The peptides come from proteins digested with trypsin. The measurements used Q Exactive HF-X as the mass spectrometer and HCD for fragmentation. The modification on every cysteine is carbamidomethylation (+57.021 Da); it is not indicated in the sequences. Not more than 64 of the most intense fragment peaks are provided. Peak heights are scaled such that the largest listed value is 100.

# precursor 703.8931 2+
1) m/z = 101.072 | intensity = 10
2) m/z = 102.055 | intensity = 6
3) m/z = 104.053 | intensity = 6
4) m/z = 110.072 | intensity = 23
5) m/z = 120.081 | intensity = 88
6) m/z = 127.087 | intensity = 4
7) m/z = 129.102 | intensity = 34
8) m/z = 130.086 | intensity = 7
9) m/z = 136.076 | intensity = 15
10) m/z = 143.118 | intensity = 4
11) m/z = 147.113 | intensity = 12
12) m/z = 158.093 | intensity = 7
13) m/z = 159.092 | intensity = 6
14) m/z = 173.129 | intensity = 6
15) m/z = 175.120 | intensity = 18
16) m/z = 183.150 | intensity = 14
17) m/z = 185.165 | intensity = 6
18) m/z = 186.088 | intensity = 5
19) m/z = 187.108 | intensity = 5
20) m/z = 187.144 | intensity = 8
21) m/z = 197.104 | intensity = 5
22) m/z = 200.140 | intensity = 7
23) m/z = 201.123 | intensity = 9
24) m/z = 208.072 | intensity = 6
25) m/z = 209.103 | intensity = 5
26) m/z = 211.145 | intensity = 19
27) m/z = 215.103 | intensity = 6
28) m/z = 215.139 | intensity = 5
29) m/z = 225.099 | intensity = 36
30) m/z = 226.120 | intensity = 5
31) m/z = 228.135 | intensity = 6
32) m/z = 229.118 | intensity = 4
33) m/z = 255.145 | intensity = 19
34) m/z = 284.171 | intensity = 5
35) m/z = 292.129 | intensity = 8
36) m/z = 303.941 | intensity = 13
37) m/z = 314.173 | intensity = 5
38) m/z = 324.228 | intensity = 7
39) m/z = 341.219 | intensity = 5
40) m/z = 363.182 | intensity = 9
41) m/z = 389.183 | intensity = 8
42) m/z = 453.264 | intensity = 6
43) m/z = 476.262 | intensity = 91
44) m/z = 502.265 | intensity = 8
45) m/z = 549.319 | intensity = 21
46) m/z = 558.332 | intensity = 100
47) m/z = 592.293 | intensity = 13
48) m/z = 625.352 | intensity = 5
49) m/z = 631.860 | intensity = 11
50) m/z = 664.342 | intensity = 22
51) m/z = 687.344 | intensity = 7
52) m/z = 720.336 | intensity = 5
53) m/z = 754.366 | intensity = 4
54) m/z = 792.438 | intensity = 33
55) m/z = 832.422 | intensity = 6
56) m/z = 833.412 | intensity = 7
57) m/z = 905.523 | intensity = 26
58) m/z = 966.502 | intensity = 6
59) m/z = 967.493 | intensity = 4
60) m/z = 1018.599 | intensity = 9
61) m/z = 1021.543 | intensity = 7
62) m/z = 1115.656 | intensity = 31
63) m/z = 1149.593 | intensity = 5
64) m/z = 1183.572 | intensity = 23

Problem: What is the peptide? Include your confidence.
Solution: SGFPLLKDFVQR - 99%

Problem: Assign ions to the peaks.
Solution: 175.120 -> y1 | 549.319 -> y4 | 664.342 -> y5 | 792.438 -> y6 | 905.523 -> y7 | 453.264 -> y7(2+) | 1018.599 -> y8 | 1115.656 -> y9 | 558.332 -> y9(2+) | 631.860 -> y10(2+) | 292.129 -> b3 | 389.183 -> b4 | 502.265 -> b5 | 158.093 -> y1-NH3 | 183.150 -> internal PL-CO | 200.140 -> internal VQ-CO | 211.145 -> internal PL | 228.135 -> internal VQ | 324.228 -> internal PLL | 101.072 -> immonium Q | 120.081 -> immonium F

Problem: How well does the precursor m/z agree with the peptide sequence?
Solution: Error -0.1 ppm vs. calculated m/z 703.8932.

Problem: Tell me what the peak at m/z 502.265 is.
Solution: Assignment for m/z 502.265: b5, i.e. the first 5 residues (SGFPL), charge 1+.

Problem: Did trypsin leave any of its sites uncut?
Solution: Yes, 1; the enzyme did not cut after K7.